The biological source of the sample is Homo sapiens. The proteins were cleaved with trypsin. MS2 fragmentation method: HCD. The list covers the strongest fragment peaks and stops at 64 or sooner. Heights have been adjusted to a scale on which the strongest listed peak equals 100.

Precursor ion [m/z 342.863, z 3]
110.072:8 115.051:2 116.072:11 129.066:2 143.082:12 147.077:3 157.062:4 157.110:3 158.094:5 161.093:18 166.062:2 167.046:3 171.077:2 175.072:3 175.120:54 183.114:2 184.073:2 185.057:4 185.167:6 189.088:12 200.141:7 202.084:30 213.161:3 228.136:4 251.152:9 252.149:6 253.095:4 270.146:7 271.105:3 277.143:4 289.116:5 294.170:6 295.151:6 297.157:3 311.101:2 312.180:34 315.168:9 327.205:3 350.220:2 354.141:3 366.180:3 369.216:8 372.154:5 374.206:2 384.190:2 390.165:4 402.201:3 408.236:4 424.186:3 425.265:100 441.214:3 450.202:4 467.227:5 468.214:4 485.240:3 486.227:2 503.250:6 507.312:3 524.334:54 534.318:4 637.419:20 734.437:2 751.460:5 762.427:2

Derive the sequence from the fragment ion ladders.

The uncharged mass of the precursor at m/z 342.863 (3+) is 1025.567 Da.

Start at 19.018 (water plus a proton) and follow the y series from the C-terminus:
y1 175.120: +156.102 = R
y2 312.180: +137.060 = H
y3 425.265: +113.085 = L/I
y4 524.334: +99.069 = V
y5 637.419: +113.085 = L/I
y6 751.460: +114.041 = N
Interval from the last y ion to the full peptide (MH+): 275.11 = a gap that may be F + Q, or K + M(+15.99) (this step gives no order)

The b ladder begins at 1.007 (a proton) and is read from the N-terminus:
b2 189.088: +188.081 = a gap that may be G + M, or S + T (this step gives no order)
b4 390.165: +201.077 = a gap that may be N + S (this step gives no order)
b5 503.250: +113.085 = L/I

Across the two ladders, b 189.088 to the complement of y 751.460: 87.03 = S

Reading, N- to C-terminus: {188.081}SNLVLHR (unresolved stretches are given as masses). I and L are not distinguished.

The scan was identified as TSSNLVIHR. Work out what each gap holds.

188.081 Da is TS, whose residues add up to 188.080.
The peptide's calculated mass is 1025.562 Da.

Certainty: confident
Peak annotations: {"175.120": "y1", "312.180": "y2", "425.265": "y3", "524.334": "y4", "637.419": "y5", "751.460": "y6", "189.088": "b2", "390.165": "b4", "503.250": "b5", "157.110": "y1-H2O", "158.094": "y1-NH3", "294.170": "y2-H2O", "295.151": "y2-NH3", "408.236": "y3-NH3", "507.312": "y4-NH3", "734.437": "y6-NH3", "171.077": "b2-H2O", "372.154": "b4-H2O", "485.240": "b5-H2O", "486.227": "b5-NH3", "161.093": "a2", "147.077": "int SS-CO", "157.062": "int SS-H2O", "175.072": "int SS", "184.073": "int SN-H2O", "185.167": "int LV-CO", "200.141": "int NL-CO", "202.084": "int SN", "213.161": "int LV", "228.136": "int NL", "251.152": "int IH", "271.105": "int SSN-H2O", "289.116": "int SSN", "297.157": "int SNL-H2O", "315.168": "int SNL", "327.205": "int NLV", "350.220": "int VIH", "402.201": "int SSNL", "110.072": "H immonium"}